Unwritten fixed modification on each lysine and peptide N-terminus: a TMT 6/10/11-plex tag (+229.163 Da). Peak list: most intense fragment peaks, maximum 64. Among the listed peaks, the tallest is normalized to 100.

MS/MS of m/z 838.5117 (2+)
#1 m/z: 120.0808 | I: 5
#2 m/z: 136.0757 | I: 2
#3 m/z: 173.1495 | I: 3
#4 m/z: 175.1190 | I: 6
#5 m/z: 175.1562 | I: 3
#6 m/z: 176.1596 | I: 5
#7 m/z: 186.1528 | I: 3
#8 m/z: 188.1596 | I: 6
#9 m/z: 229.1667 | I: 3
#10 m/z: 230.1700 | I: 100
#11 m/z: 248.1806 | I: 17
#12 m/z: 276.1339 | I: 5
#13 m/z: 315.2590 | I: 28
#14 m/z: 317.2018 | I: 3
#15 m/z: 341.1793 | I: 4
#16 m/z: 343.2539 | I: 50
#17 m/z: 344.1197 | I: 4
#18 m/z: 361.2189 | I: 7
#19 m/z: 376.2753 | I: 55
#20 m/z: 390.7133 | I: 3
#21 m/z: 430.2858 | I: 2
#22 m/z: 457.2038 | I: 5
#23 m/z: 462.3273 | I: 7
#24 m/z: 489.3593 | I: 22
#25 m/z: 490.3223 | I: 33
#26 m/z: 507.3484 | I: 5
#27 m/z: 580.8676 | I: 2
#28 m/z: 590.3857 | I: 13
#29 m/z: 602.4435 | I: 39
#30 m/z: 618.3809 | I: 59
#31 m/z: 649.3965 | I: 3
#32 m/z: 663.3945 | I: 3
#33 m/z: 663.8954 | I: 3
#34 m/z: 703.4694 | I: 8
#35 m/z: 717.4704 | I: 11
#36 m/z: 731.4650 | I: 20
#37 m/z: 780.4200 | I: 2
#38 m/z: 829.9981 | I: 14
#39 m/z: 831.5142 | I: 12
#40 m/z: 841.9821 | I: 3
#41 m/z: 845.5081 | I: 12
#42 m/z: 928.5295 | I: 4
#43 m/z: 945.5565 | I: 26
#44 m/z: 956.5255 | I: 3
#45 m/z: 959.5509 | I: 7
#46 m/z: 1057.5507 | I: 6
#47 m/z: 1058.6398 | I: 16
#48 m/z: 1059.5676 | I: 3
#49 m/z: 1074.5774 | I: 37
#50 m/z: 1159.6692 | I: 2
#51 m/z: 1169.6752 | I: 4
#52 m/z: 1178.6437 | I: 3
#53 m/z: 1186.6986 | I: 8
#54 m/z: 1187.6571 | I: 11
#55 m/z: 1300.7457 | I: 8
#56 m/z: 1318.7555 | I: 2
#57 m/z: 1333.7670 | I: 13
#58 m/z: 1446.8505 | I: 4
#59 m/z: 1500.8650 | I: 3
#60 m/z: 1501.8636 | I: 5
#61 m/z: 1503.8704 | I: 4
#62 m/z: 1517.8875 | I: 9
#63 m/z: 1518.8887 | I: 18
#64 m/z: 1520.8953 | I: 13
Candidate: LFQINNDLLK 0.99
Modifications: only the fixed ones | Calculated mass: 1675.0074 Da | Error: +0.8 ppm | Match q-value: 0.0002 | Protein's organism: Drosophila melanogaster | Neutral mass: 1675.009 Da
Matched peaks: 120.0808 F immonium; 230.1700 cleaved tag; 276.1339 int. FQ; 315.2590 a_1; 343.2539 b_1; 344.1197 int. NND; 376.2753 y_1; 457.2038 int. INND; 462.3273 a_2; 489.3593 y_2; 490.3223 b_2; 590.3857 a_3; 602.4435 y_3; 618.3809 b_3; 703.4694 a_4; 717.4704 y_4; 731.4650 b_4; 829.9981 prec-17^2; 831.5142 y_5; 845.5081 b_5; 928.5295 y_6-17; 945.5565 y_6; 959.5509 b_6; 1057.5507 b_7-17; 1058.6398 y_7; 1074.5774 b_7; 1159.6692 a_8; 1169.6752 y_8-17; 1186.6986 y_8; 1187.6571 b_8; 1300.7457 b_9; 1333.7670 y_9

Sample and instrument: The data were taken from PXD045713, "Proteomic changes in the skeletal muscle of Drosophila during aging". Material from Drosophila melanogaster was analysed. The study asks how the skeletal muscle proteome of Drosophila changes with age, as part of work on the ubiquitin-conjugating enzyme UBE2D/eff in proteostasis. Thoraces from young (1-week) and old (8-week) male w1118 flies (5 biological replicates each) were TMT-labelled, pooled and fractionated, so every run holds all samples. Cleavage enzyme: trypsin. Instrument: Orbitrap Fusion (fragmentation by HCD).